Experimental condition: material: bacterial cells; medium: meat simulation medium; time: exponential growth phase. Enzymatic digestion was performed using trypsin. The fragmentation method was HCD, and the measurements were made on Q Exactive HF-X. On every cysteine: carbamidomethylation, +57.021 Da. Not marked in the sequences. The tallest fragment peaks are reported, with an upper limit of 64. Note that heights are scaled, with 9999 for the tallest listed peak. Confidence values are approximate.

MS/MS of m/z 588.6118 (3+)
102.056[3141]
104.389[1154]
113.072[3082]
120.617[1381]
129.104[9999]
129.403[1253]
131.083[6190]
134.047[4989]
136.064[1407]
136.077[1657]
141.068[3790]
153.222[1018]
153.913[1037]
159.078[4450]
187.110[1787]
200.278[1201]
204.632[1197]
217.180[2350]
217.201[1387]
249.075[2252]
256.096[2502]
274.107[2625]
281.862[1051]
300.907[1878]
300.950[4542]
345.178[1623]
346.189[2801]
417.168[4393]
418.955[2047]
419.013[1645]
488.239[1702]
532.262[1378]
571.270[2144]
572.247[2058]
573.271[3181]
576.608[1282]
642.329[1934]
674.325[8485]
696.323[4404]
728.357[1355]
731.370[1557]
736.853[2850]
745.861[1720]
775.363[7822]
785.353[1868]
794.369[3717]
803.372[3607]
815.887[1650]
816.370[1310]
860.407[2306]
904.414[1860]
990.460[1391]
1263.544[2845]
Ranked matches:
1. GTDVKTEEETTRPADD: confident, 99%
Monoisotopic mass: 1762.7857 Da
Cleavages seen: 11 of 15
Organism: Carnobacterium divergens
Residues the ladder does not order: G1-T2, T6-E7, P13-A14
Explained peaks: 102.06 is imm(E), 131.08 is a2, 134.05 is y1, 141.07 is b2-H2O, 159.08 is b2, 249.08 is y2, 256.10 is b3-H2O, 274.11 is b3, 417.17 is y4, 488.24 is int. KTEE, 573.27 is y5, 674.33 is b12(2+), 696.32 is y12(2+), 731.37 is b7, 736.85 is y13-H2O(2+), 745.86 is y13(2+), 775.36 is y7, 794.37 is y14-H2O(2+), 803.37 is y14(2+), 815.89 is b15(2+), 860.41 is b8, 904.41 is y8, 1263.54 is y11